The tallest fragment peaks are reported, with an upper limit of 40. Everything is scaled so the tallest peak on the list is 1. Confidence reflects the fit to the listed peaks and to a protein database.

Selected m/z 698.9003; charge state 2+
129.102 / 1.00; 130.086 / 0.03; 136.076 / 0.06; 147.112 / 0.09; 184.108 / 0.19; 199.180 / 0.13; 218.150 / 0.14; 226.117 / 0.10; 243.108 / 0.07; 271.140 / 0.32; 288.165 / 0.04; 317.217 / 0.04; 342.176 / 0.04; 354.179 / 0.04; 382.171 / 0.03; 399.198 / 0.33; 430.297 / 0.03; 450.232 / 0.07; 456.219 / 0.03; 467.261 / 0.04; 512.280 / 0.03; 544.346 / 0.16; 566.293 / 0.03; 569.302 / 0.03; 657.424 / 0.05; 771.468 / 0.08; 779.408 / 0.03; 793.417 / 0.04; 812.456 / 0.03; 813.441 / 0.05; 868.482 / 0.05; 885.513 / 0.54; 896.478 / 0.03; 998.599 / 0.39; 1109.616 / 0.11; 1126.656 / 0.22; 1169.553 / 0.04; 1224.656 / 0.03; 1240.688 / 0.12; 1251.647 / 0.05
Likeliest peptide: (cam)-VNQINNINLVAK
ID confidence: 75%
Fragment annotation:
129.102: a1
885.513: y8
998.599: y9
399.198: b3
271.140: b2
1126.656: y10
544.346: y5
218.150: y2
1240.688: y11
1109.616: y10-NH3
147.112: y1
771.468: y7
243.108: int NQ
868.482: y8-NH3
657.424: y6
317.217: y3
342.176: int INN
430.297: y4
512.280: b4
130.086: y1-NH3
456.219: int NNIN
382.171: b3-NH3

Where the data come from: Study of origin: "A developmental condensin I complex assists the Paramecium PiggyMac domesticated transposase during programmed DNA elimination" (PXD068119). This sample is of Paramecium tetraurelia origin. The study asks how the Paramecium PiggyMac (Pgm) domesticated transposase and its PgmL partners are targeted during programmed DNA elimination. Proximity labelling proteomes of Pgm and PgmL4a revealed condensin I subunits, and immunoprecipitations of a developmental condensin tested its physical links to the cleavage machinery. The protease here was trypsin. Spectra from timsTOF Pro 2.